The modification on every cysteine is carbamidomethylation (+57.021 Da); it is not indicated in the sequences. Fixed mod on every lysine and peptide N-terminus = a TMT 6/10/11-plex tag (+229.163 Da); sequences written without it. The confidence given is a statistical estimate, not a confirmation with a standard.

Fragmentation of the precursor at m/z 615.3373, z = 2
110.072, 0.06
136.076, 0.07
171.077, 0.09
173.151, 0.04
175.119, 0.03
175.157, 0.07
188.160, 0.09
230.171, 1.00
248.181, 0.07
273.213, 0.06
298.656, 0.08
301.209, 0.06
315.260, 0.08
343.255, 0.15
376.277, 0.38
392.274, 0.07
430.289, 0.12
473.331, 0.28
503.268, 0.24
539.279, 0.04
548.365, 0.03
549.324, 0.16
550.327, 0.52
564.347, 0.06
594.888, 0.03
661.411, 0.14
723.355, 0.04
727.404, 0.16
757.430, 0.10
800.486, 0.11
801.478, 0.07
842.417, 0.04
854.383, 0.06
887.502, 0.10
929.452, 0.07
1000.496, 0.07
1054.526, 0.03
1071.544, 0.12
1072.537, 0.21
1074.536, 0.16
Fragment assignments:
ion	m/z
y1	376.277
y3	564.347
y4	727.404
y6	929.452
b1	301.209
b3	503.268
b5	723.355
b6	854.383
a1	273.213
Imm-Y	136.076
whole tag	230.171
Best match: ASDYGMK 99%
Backbone bonds with an ion: 5 of 6
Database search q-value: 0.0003
Protein's organism: Homo sapiens

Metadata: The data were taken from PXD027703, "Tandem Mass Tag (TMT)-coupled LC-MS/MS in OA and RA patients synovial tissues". The sample material stems from Homo sapiens. Experimental condition: run type: fraction series; material: synovial tissue; mixed groups: rheumatoid arthritis pools and osteoarthritis pools; extract: high pH reversed-phase peptide fraction. The enzyme used for digestion was trypsin. Tandem mass spectra were obtained on Q Exactive by means of HCD fragmentation.